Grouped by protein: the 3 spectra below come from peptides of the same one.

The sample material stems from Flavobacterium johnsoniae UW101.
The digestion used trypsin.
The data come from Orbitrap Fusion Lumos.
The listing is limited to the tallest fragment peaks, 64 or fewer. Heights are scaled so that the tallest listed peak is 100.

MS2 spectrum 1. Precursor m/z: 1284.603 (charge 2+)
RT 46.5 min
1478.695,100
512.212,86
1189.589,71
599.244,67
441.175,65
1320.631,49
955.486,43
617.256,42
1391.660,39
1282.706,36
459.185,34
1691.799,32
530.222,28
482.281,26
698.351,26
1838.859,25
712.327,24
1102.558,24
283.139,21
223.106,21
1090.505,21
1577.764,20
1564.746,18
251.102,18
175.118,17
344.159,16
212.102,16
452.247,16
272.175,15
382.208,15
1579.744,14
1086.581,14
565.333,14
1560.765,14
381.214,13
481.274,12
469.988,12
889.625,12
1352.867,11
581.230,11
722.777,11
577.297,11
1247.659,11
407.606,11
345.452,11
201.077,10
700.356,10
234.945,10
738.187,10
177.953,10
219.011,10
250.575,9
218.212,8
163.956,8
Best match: [Gln->pyro-Glu]-QPYSASLFNVSAMSFGSLSEHAVR
Est. probability: 99%
What each peak is:
1478.695,100 y14
512.212,86 b5-H2O
1189.589,71 y11
599.244,67 b6-H2O
441.175,65 b4-H2O
1320.631,49 y12
955.486,43 y9
617.256,42 b6
1391.660,39 y13
1282.706,36 unknown
459.185,34 b4
1691.799,32 y16
530.222,28 b5
482.281,26 y4
698.351,26 y6
1838.859,25 y17
712.327,24 b7-H2O
1102.558,24 y10
283.139,21 unknown
223.106,21 internal-YS-CO
1090.505,21 b10
1577.764,20 y15
1564.746,18 unknown
251.102,18 internal-YS
175.118,17 y1
344.159,16 a3
212.102,16 unknown
452.247,16 unknown
272.175,15 unknown
382.208,15 unknown
1579.744,14 unknown
1086.581,14 unknown
565.333,14 unknown
1560.765,14 unknown
381.214,13 unknown
481.274,12 unknown
469.988,12 unknown
889.625,12 unknown
1352.867,11 unknown
581.230,11 unknown
722.777,11 unknown
577.297,11 unknown
1247.659,11 unknown
407.606,11 unknown
345.452,11 unknown
201.077,10 unknown
700.356,10 unknown
234.945,10 unknown
738.187,10 unknown
177.953,10 unknown
219.011,10 unknown
250.575,9 unknown
218.212,8 unknown
163.956,8 unknown

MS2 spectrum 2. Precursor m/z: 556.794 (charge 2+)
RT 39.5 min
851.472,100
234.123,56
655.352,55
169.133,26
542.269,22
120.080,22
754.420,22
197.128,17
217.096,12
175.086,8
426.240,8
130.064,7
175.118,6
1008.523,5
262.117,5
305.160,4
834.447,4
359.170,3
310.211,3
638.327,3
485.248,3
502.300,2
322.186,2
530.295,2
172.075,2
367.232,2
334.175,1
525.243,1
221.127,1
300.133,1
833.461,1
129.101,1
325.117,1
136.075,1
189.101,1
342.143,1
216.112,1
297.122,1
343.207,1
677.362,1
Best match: NFPVLGYFR
Est. probability: 99%
What each peak is:
851.472,100 y7
234.123,56 a2
655.352,55 y5
169.133,26 internal-PV-CO
542.269,22 y4
120.080,22 imm F
754.420,22 y6
197.128,17 internal-PV
217.096,12 unknown
175.086,8 unknown
426.240,8 y7++
130.064,7 unknown
175.118,6 y1
1008.523,5 unknown
262.117,5 b2
305.160,4 y2-NH3
834.447,4 y7-NH3
359.170,3 b3
310.211,3 internal-PVL
638.327,3 y5-NH3
485.248,3 y3
502.300,2 unknown
322.186,2 y2
530.295,2 internal-PVLGY
172.075,2 unknown
367.232,2 internal-PVLG
334.175,1 internal-LGY
525.243,1 y4-NH3
221.127,1 unknown
300.133,1 unknown
833.461,1 unknown
129.101,1 unknown
325.117,1 unknown
136.075,1 imm Y
189.101,1 unknown
342.143,1 b3-NH3
216.112,1 unknown
297.122,1 unknown
343.207,1 unknown
677.362,1 internal-PVLGYF

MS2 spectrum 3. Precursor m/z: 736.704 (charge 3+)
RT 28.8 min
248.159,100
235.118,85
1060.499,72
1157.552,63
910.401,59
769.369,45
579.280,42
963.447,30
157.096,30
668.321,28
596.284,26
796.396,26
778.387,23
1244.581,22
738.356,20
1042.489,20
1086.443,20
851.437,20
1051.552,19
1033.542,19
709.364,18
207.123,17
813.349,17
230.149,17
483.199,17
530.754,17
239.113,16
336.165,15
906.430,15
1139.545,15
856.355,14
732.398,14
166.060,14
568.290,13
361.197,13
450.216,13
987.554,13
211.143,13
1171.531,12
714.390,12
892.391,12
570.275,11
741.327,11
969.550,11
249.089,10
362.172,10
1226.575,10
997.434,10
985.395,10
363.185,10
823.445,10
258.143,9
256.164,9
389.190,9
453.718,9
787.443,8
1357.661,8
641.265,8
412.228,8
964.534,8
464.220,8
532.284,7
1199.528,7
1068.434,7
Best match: GVVPHTM[Oxidation]ILSPPGHTAFSDTK
Est. probability: 99%
What each peak is:
248.159,100 y2
235.118,85 internal-PH
1060.499,72 y10
1157.552,63 y11
910.401,59 unknown
769.369,45 y7
579.280,42 y11++
963.447,30 y9
157.096,30 b2
668.321,28 y6
596.284,26 internal-PHTM[Oxidation]I
796.396,26 unknown
778.387,23 unknown
1244.581,22 y12
738.356,20 b7
1042.489,20 y10-H2O
1086.443,20 unknown
851.437,20 b8
1051.552,19 b10
1033.542,19 b10-H2O
709.364,18 internal-PHTM[Oxidation]IL
207.123,17 internal-PH-CO
813.349,17 unknown
230.149,17 y2-H2O
483.199,17 internal-PHTM[Oxidation]
530.754,17 y10++
239.113,16 internal-HT
336.165,15 internal-PHT
906.430,15 y8
1139.545,15 y11-H2O
856.355,14 unknown
732.398,14 unknown
166.060,14 unknown
568.290,13 unknown
361.197,13 unknown
450.216,13 y4
987.554,13 b10-CH4SO
211.143,13 unknown
1171.531,12 unknown
714.390,12 unknown
892.391,12 unknown
570.275,11 y11-H2O++
741.327,11 unknown
969.550,11 unknown
249.089,10 internal-TM[Oxidation]
362.172,10 internal-TM[Oxidation]I
1226.575,10 y12-H2O
997.434,10 unknown
985.395,10 unknown
363.185,10 y3
823.445,10 a8
258.143,9 unknown
256.164,9 b3
389.190,9 internal-PPGH
453.718,9 y8++
787.443,8 b8-CH4SO
1357.661,8 y13
641.265,8 unknown
412.228,8 unknown
964.534,8 unknown
464.220,8 internal-PGHTA
532.284,7 unknown
1199.528,7 unknown
1068.434,7 unknown

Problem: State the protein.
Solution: Ferredoxin-dependent glutamate synthase (Fjoh_2409, A5FH79).

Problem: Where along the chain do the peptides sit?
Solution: NFPVLGYFR (54-62), QPYSASLFNVSAMSFGSLSEHAVR (146-169), GVVPHTMILSPPGHTAFSDTK (265-285).

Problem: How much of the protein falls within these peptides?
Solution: They cover 11% of the protein, 54 of its 504 residues.